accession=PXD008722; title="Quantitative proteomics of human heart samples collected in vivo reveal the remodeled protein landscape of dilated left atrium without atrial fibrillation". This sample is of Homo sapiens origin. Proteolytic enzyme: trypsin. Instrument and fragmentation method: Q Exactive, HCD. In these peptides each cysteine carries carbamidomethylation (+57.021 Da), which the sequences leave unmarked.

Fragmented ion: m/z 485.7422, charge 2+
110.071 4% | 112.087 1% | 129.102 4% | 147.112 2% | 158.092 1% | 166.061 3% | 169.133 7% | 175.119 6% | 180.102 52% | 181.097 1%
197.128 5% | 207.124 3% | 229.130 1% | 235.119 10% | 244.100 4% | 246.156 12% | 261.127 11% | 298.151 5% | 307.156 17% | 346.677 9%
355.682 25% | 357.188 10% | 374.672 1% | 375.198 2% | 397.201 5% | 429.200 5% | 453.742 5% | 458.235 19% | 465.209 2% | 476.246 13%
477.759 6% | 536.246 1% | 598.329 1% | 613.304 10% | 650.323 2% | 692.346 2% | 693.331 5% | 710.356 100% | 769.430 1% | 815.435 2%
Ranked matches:
  IM[Oxidation]PHTEAR [99%]
Calculated monoisotopic mass: 969.4702 Da
Precursor error: -0.4 ppm
Explained intensity: 77%
From protein: Medium-chain acyl-CoA ligase ACSF2, mitochondrial (ACSF2, Q96CM8)
Protein's organism: Homo sapiens
Neutral mass: 969.470 Da
Residues the ladder does not order: none
Annotated peaks:
mz,ion
110.07,imm. H
112.09,imm. R-NH3
158.09,y(1)-NH3
175.12,y(1)
197.13,b(2)-CH4SO
207.12,int. PH-CO
229.13,y(2)-NH3
235.12,int. PH
246.16,y(2)
261.13,b(2)
298.15,y(5)-H2O^2
307.16,y(5)^2
346.68,y(6)-H2O^2
355.68,y(6)^2
357.19,y(3)-H2O
375.20,y(3)
397.20,y(7)-CH4SO^2
429.20,y(7)^2
453.74,parent-CH4SO^2
458.24,y(4)-H2O
465.21,int. PHTE
476.25,y(4)
536.25,int. PHTEA
613.30,y(5)
692.35,y(6)-H2O
693.33,y(6)-NH3
710.36,y(6)